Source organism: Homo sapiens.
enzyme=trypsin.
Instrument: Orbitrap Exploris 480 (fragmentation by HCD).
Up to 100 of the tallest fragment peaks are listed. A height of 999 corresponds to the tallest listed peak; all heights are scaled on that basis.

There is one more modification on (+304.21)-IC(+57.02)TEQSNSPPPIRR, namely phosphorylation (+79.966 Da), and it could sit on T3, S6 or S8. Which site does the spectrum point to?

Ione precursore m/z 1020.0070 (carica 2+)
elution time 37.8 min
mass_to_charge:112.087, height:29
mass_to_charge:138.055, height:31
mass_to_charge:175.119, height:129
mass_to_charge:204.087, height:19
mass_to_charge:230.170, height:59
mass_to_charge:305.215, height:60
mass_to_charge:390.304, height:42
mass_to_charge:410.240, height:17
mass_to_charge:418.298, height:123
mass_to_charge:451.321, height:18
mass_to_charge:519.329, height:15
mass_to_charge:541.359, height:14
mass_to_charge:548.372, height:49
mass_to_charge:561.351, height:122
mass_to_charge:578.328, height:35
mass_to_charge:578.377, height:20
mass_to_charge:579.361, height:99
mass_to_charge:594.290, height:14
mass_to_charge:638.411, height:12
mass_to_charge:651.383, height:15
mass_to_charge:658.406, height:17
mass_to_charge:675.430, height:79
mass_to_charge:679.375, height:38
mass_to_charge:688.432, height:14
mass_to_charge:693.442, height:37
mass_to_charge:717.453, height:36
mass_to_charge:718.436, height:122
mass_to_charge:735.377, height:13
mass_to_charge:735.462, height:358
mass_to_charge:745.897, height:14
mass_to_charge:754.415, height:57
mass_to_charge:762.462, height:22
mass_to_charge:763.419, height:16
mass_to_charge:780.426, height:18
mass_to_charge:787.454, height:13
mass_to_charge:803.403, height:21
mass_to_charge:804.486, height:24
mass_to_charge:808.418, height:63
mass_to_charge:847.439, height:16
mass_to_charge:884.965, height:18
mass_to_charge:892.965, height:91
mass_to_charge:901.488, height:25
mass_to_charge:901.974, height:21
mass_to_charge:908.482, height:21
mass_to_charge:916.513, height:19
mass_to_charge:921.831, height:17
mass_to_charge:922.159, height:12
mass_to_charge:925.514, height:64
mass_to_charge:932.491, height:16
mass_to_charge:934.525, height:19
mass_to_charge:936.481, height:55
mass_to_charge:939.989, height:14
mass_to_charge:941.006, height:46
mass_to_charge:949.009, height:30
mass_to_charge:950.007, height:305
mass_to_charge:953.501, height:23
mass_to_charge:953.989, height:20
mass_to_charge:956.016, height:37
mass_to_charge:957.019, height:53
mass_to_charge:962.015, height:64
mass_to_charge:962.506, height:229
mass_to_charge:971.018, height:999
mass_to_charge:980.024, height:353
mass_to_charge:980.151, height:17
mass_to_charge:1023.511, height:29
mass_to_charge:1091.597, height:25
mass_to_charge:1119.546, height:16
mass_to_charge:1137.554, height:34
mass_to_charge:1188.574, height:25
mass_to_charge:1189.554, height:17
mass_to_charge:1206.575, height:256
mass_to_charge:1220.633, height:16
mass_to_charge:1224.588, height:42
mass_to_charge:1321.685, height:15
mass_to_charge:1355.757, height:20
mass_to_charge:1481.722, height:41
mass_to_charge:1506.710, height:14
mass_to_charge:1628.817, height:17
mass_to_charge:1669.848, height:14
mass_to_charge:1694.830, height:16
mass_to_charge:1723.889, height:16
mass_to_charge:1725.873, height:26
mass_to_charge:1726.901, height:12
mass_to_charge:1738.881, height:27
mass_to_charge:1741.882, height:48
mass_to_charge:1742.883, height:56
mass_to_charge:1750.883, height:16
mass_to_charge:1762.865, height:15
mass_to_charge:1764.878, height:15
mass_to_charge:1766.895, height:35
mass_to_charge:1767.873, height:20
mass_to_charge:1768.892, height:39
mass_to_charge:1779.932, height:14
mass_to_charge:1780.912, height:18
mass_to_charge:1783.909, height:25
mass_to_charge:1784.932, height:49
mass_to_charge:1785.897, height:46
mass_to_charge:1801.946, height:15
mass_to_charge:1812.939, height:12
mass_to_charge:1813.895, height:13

Modification site S8, peptide (+304.21)-IC(+57.02)TEQSNS(+79.97)PPPIRR. There is a fit between b6+ at 1023.511 and b7+ at 1137.554 and S8, and none between b6+ at 1023.511 and b7+ at 1137.554 and S6. For b3+ at 679.375, b4+ at 808.418 and b5+ at 936.481, S8 gives a match and placement on T3 gives none.

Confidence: 99%
Interpreted peaks: {"precursor-H3PO4++": 971.018, "y6+": 735.462, "b8-H3PO4+": 1206.575, "y1+": 175.119, "b1+": 418.298, "y6-NH3+": 718.436, "int PPPIR": 561.351, "b4+": 808.418, "cleaved tag": 305.215, "b5+": 936.481, "a1+": 390.304, "b3+": 679.375, "b2+": 578.328, "b7+": 1137.554, "R-NH3 immonium": 112.087, "b6+": 1023.511, "y7-H3PO4+": 804.486, "a5+": 908.482, "a4+": 780.426, "b7-H2O+": 1119.546, "a3+": 651.383, "y4+": 541.359, "y5+": 638.411}